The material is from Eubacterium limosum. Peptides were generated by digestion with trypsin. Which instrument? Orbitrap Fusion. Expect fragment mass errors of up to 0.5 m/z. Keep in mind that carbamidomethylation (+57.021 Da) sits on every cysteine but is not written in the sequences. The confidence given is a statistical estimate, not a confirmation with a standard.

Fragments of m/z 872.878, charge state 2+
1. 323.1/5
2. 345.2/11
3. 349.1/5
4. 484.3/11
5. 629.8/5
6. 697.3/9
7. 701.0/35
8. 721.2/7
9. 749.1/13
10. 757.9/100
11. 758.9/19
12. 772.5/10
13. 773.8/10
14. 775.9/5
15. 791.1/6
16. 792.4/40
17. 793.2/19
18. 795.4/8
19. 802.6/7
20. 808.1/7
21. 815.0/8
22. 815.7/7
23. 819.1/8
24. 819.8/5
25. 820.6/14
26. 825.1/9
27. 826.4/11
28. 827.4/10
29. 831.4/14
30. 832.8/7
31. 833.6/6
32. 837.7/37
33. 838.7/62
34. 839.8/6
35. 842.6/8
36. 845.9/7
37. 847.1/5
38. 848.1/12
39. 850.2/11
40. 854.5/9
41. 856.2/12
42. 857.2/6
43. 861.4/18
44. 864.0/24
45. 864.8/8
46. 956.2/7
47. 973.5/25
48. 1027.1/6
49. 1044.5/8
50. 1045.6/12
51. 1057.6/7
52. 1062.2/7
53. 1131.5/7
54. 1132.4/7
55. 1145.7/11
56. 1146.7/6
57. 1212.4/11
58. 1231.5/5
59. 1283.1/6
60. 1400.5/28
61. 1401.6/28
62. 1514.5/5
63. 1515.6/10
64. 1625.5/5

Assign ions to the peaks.
y3+ at 349.1, y6+ at 697.3, y7+ at 826.4, y8+ at 973.5, y9+ at 1044.5, y10+ at 1131.5, y13+ at 1400.5, y13++ at 701.0, y14+ at 1514.5, y14++ at 757.9, b3+ at 345.2, b8+ at 772.5, y14-H2O++ at 749.1, p-H2O++ at 864.0, y13+ isotope at 1401.6

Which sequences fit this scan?
MVNPDGSAFEYANDSK
ID confidence: firm, 99%

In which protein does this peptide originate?
Uncharacterized protein (B2M23_00660, A0AAC9QR19), residues 1226 to 1241.